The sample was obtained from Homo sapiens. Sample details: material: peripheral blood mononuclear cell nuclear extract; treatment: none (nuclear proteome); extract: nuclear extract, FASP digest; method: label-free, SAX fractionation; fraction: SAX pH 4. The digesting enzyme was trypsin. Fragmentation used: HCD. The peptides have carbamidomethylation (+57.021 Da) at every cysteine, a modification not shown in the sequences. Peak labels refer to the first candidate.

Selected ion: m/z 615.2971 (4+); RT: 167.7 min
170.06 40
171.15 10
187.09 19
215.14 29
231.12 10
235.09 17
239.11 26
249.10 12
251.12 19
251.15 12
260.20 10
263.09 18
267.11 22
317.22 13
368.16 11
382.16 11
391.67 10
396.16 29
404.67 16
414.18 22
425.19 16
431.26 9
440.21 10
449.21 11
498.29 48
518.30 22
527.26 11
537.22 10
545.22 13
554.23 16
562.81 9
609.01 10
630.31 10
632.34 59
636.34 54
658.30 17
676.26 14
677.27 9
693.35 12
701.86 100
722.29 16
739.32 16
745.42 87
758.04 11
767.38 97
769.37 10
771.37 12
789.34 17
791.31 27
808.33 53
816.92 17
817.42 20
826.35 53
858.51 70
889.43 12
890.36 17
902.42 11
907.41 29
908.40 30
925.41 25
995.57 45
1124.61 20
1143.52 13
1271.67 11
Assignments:
701.86 → y(12)^2+
767.38 → y(13)^2+
745.42 → y(7)
858.51 → y(8)
632.34 → y(6)
636.34 → y(11)^2+
808.33 → b(7)-H2O
826.35 → b(7)
498.29 → y(9)^2+
995.57 → y(9)
908.40 → b(8)-NH3
907.41 → b(8)-H2O
239.11 → internal TH
925.41 → b(8)
518.30 → y(5)
267.11 → internal HE
414.18 → internal FEH
817.42 → y(14)^2+ 13C
1124.61 → y(10)
263.09 → internal MM
235.09 → internal MM-CO
816.92 → y(14)^2+
425.19 → b(3)
554.23 → b(4)
722.29 → b(6)-NH3
739.32 → b(6)
404.67 → b(7)-H2O^2+
317.22 → y(3)
545.22 → internal MFEH
771.37 → b(20)^3+
251.15 → internal HL
249.10 → internal HE-H2O
693.35 → y(12)-NH3^2+
368.16 → internal THE
758.04 → y(20)^3+
527.26 → internal FEHL
1271.67 → y(11)
260.20 → y(2)
231.12 → internal VM
431.26 → y(4)
562.81 → y(10)^2+
Interpretation: WTHEQGSVMMFEHLINSNGIK (secure)
Mass error: +1.0 ppm | Explained intensity: 76% | Taxon: Homo sapiens | Precursor neutral mass: 2457.159 Da